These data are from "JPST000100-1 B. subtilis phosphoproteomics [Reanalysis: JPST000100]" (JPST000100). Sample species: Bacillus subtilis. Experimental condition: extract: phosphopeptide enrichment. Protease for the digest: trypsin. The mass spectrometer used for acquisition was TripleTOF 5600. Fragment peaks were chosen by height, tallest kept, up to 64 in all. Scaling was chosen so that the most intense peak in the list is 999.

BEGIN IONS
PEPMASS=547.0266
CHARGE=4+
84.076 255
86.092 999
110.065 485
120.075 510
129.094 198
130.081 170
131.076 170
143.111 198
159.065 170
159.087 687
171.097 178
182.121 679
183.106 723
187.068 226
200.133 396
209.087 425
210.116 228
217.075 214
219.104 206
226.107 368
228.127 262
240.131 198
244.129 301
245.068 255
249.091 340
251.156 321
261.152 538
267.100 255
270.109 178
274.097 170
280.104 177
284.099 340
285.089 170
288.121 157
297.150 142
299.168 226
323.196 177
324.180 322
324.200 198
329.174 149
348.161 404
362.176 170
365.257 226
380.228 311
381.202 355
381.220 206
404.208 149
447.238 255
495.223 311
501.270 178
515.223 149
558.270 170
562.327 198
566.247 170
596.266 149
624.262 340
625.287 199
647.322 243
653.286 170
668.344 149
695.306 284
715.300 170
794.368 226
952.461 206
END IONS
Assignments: {"244.129": "y2-NH3", "261.152": "y2", "380.228": "b4-H2O", "381.220": "b4-NH3", "447.238": "y3", "558.270": "y4-H2O", "647.322": "y5", "794.368": "y6"}
Possible identities:
* QVLGLSADELHEVFAEWNK (confidence 0.60)
Neutral mass: 2184.077 Da